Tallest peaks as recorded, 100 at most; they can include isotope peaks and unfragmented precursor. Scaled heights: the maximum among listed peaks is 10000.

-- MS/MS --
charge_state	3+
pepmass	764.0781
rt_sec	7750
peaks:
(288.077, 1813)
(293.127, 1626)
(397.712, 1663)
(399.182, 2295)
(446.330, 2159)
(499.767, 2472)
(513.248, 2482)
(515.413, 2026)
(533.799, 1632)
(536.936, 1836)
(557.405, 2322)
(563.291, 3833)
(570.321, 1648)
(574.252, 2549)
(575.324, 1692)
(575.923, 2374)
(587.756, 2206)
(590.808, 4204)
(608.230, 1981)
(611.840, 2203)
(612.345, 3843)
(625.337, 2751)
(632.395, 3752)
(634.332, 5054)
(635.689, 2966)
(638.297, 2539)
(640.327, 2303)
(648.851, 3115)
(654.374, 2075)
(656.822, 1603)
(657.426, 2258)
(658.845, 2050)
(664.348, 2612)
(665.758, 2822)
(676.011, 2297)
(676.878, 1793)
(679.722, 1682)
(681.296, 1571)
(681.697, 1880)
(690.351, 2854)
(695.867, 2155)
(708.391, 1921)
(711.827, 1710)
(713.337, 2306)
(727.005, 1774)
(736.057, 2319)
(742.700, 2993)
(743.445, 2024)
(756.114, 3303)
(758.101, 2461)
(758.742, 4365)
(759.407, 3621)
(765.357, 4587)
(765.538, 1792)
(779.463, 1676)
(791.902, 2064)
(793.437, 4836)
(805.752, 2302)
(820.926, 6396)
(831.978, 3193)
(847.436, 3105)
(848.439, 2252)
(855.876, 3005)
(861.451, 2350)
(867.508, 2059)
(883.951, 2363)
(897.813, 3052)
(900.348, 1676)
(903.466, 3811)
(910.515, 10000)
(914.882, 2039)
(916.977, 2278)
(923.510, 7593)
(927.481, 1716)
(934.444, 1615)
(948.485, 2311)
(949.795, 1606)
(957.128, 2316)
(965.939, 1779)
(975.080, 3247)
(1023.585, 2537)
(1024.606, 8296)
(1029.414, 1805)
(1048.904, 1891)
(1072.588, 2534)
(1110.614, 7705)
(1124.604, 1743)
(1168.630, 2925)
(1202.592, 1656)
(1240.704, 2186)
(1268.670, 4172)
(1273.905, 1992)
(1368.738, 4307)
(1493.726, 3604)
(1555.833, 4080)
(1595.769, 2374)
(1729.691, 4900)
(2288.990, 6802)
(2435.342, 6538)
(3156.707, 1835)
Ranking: {"RPSGNLVSVLSGAEGSFVSSLVK": "90%"}
Mods: none
Theoretical neutral mass: 2289.2329 Da
Mass error: -8.9 ppm
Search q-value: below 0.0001
Protein's organism: Homo sapiens
Stretches of unproven order: R1-L6, V7-V9, G12-E14, G15-S16, V18-V22
Fragment annotation:
632.395  y6
779.463  y7
923.510  y9
590.808  y12^2
634.332  y13^2
625.337  b6
910.515  b9
1023.585  b10
1110.614  b11
1072.588  b22^2
793.437  b8-H2O
397.712  b8-NH3^2
575.324  b12-H2O^2
820.926  b17-H2O^2

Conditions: The biological material was derived from Homo sapiens. Experimental condition: material: esophageal biopsy. Protease for the digest: trypsin. Acquired on timsTOF Pro 2.